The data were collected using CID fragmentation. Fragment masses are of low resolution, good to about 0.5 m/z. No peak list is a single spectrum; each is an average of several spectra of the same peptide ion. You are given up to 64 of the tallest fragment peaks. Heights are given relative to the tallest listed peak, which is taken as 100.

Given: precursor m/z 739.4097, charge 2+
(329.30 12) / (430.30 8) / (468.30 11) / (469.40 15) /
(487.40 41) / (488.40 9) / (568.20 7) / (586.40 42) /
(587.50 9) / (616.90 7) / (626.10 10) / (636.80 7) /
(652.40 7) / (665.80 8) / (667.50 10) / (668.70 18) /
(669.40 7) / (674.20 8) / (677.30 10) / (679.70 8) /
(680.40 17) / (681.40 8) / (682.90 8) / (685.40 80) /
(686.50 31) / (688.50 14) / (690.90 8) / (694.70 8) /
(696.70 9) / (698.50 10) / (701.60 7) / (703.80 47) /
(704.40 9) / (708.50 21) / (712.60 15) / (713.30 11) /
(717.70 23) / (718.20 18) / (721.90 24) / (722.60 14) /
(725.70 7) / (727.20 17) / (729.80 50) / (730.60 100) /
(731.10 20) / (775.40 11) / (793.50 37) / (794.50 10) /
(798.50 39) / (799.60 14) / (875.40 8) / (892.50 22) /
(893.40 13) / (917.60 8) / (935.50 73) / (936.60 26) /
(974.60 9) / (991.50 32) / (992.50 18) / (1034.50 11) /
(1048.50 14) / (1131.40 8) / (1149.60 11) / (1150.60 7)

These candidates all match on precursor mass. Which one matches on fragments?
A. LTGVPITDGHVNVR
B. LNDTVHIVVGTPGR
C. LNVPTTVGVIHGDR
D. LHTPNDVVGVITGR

Which one? B, LNDTVHIVVGTPGR. The b and y ions that match come to 6 for A, 19 for B, 6 for C and 3 for D.

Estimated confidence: very strong, 99%
Peak assignments: 329.30 y3, 430.30 y4, 487.40 y5, 586.40 y6, 685.40 y7, 798.50 y8, 935.50 y9, 468.30 y9^2+, 1034.50 y10, 626.10 y12^2+, 682.90 y13^2+, 680.40 b6, 793.50 b7, 892.50 b8, 991.50 b9, 1048.50 b10, 1149.60 b11, 667.50 y7-H2O, 917.60 y9-H2O, 616.90 y12-H2O^2+, 775.40 b7-H2O, 875.40 b8-NH3, 974.60 b9-NH3, 652.40 a6, 730.60 precursor-H2O^2+, 488.40 y5 iso1, 587.50 y6 iso1, 681.40 b6 iso1, 686.50 y7 iso1, 794.50 b7 iso1, 799.60 y8 iso1, 893.40 b8 iso1, 936.60 y9 iso1, 992.50 b9 iso1, 1150.60 b11 iso1